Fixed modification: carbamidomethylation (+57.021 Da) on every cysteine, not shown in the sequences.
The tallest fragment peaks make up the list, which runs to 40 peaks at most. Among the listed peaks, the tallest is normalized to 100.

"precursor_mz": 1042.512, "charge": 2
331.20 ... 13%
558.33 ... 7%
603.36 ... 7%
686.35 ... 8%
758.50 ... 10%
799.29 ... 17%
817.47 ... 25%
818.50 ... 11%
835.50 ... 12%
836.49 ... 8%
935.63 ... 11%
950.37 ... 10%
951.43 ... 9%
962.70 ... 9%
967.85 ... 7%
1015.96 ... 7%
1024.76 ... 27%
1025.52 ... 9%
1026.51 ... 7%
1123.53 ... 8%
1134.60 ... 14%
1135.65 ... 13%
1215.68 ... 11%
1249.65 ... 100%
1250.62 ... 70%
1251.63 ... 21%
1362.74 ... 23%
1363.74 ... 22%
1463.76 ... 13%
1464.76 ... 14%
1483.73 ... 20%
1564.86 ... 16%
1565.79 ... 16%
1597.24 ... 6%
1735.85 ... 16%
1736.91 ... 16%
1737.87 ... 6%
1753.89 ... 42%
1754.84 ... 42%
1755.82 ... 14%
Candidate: VDTGFTTIN[Deamidated]GDGFSLNIPSK
Match confidence: 0.99
Not ruled out: none in contention
Elemental formula: C92H142N22O33
Monoisotopic mass: 2083.0110 Da
Backbone bonds with an ion: 10 of 19
Protein: 23 kDa subunit of oxygen evolving system of photosystem II (KP509_04G078400, A0A8T2UUK2)
Protein positions: 99-118
Protein's organism: Ceratopteris richardii
Measured neutral mass: 2083.009 Da
Order taken from the database: V1-D2, T3-F5, G10-D11, G12-F13, S14-L15, N16-I17, P18-K20
Assignments:
y3	331.20
y5	558.33
b6-H2O	603.36
y7	758.50
b8-H2O	817.47
b8-H2O M+1	818.50
b8	835.50
b8 M+1	836.49
y18++	935.63
b9	950.37
y9	962.70
y11	1134.60
y12	1249.65
y12 M+1	1250.62
y13	1362.74
y13 M+1	1363.74
y14	1463.76
y14 M+1	1464.76
y15	1564.86
y15 M+1	1565.79
b17-H2O	1735.85
b17-H2O M+1	1736.91
b17	1753.89
b17 M+1	1754.84

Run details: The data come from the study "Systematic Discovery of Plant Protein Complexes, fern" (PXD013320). organism=Ceratopteris richardii. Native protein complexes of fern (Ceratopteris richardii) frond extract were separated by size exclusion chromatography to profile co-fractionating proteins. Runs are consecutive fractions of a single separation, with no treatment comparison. Conditions of this sample: run type: fraction series; material: frond extract; extract: native extract, size exclusion chromatography. Protease: trypsin. Spectra were acquired on Orbitrap Fusion. Fragments were measured at unit resolution, so match them within 0.5 m/z.